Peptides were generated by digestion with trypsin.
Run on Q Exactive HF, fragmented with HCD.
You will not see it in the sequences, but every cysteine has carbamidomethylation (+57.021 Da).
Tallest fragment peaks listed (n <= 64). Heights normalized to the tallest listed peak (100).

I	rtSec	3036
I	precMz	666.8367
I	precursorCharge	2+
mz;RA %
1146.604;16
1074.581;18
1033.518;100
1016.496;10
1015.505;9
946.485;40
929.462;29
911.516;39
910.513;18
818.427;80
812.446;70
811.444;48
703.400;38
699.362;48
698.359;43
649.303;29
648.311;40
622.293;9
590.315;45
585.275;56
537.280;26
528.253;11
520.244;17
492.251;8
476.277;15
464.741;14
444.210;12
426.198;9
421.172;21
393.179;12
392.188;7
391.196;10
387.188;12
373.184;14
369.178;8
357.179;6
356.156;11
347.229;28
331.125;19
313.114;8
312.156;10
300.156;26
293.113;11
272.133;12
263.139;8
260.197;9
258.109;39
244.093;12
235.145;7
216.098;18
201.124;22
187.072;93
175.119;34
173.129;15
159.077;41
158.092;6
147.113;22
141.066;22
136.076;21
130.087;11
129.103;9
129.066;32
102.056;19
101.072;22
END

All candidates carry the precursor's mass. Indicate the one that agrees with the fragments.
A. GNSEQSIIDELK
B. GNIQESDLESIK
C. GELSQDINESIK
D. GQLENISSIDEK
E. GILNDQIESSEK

C, sequence GELSQDINESIK.

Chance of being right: 99%
Identified fragments:
| m/z | ion |
|---|---|
| 147.113 | y1 |
| 260.197 | y2 |
| 347.229 | y3 |
| 476.277 | y4 |
| 590.315 | y5 |
| 703.400 | y6 |
| 818.427 | y7 |
| 946.485 | y8 |
| 1033.518 | y9 |
| 1146.604 | y10 |
| 187.072 | b2 |
| 300.156 | b3 |
| 387.188 | b4 |
| 129.103 | y1-H2O |
| 130.087 | y1-NH3 |
| 929.462 | y8-NH3 |
| 464.741 | y8-H2O++ |
| 1015.505 | y9-H2O |
| 1016.496 | y9-NH3 |
| 369.178 | b4-H2O |
| 159.077 | a2 |
| 173.129 | internal LS-CO |
| 201.124 | internal LS |
| 216.098 | internal SQ |
| 244.093 | internal QD |
| 313.114 | internal SQD-H2O |
| 331.125 | internal SQD |
| 357.179 | internal QDI |
| 444.210 | internal LSQD |
| 101.072 | Q immonium |
| 102.056 | E immonium |